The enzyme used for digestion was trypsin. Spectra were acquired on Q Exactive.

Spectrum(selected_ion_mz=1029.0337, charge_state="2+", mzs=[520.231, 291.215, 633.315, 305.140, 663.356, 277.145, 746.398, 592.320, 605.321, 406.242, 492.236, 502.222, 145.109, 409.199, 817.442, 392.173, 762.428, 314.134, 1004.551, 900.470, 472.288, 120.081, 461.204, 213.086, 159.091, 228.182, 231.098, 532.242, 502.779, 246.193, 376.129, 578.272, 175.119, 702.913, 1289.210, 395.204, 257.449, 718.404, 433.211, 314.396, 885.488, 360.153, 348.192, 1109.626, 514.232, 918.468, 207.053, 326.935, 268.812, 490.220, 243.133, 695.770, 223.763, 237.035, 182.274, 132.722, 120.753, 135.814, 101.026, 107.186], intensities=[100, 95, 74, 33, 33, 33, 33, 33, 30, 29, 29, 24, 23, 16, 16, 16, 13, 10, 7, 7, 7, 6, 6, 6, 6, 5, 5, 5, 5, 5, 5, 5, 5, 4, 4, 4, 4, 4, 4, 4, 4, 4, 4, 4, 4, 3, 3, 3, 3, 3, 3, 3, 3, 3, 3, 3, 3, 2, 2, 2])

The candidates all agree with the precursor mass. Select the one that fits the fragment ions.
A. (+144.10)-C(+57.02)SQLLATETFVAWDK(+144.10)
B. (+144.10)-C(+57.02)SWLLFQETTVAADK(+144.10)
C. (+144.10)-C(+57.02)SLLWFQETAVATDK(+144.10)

A, i.e. (+144.10)-C(+57.02)SQLLATETFVAWDK(+144.10).

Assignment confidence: 99%
Assignments: immonium F 120.081; whole tag 145.109; immonium W 159.091; int. TE-H2O 213.086; int. TE 231.098; a1 277.145; y1 291.215; b1 305.140; int. TFV 348.192; b2 392.173; y2 406.242; a3 492.236; b3-H2O 502.222; b3 520.231; y3 592.320; a4 605.321; b4 633.315; y4 663.356; a5 718.404; b5 746.398; y5 762.428; b6 817.442; b7-H2O 900.470